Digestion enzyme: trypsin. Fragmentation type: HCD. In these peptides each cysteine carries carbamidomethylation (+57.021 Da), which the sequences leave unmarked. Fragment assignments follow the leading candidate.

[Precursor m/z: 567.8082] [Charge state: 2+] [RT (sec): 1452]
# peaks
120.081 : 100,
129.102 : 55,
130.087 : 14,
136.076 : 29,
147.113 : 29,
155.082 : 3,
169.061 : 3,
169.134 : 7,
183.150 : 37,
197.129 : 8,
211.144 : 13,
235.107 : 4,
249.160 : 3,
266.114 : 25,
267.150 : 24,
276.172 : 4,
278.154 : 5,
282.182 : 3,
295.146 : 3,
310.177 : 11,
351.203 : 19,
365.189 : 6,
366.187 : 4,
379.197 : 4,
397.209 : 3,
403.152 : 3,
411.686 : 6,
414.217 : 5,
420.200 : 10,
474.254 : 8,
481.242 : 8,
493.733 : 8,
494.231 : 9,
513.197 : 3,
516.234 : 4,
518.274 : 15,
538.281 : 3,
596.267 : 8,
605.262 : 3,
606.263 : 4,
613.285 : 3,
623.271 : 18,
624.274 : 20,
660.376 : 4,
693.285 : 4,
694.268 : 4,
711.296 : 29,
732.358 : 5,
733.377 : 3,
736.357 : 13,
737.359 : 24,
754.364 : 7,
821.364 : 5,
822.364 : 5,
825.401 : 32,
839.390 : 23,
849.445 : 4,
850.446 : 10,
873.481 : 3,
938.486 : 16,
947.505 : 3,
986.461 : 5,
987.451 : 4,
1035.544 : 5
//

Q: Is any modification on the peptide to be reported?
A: The answer is no.

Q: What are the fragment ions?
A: y1 +K = 147.113, y2 +Y = 310.177, y6 = 754.364, y7 +A = 825.401, y8 +I = 938.486, y9 +P = 1035.544, y9++ = 518.274, b2 +VP = 197.129, y1-H2O = 129.102, y1-NH3 = 130.087, y6-H2O = 736.357, a2 = 169.134, int(PIA) = 282.182, int(PIASED) = 613.285, Y immonium = 136.076

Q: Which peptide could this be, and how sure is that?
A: VPIASEDIYK
How sure: 99%
Likely co-fragmented peptide: EGPLIEESMK/2 at m/z 566.78, with y2 = 278.154, y3 = 365.189, b4 = 397.209, y4 = 494.231, y5 = 623.271, y7 = 849.445